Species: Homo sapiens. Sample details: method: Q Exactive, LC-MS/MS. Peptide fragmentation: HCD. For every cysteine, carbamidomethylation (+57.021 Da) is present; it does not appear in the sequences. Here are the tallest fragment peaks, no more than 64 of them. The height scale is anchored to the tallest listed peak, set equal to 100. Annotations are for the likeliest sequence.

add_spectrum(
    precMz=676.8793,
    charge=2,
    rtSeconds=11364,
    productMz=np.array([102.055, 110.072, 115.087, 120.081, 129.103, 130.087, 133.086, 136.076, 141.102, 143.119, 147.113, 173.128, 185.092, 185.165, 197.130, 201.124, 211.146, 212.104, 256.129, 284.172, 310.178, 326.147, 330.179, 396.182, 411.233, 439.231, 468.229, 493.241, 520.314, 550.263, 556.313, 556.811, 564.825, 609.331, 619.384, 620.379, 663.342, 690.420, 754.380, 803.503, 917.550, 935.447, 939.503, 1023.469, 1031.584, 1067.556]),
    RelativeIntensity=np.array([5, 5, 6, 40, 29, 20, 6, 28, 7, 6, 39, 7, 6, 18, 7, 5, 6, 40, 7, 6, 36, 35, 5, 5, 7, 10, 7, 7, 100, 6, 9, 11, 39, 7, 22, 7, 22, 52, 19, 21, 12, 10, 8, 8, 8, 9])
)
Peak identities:
- y1-H2O, 129.103
- y1-NH3, 130.087
- Y immonium, 136.076
- y1, 147.113
- a2, 197.130
- int(IP), 211.146
- int(PN), 212.104
- y2, 310.178
- int(PNN), 326.147
- int(IPNN), 439.231
- y4, 520.314
- b5, 550.263
- y10-NH3 2+, 556.313
- y10-NH3 2+ M+1, 556.811
- y10 2+, 564.825
- y5, 619.384
- b6, 663.342
- y6, 690.420
- y7, 803.503
- y8, 917.550
- y9, 1031.584
ID: (pyro)-QIPNNLAVPLYK [90%]
Chemical formula: C64H101N15O17
Calculated monoisotopic mass: 1351.7500 Da
Precursor mass error: -4.4 ppm
Share of listed intensity explained: 71%
Species: Homo sapiens
Order taken from the database: Q1-I2, P9-L10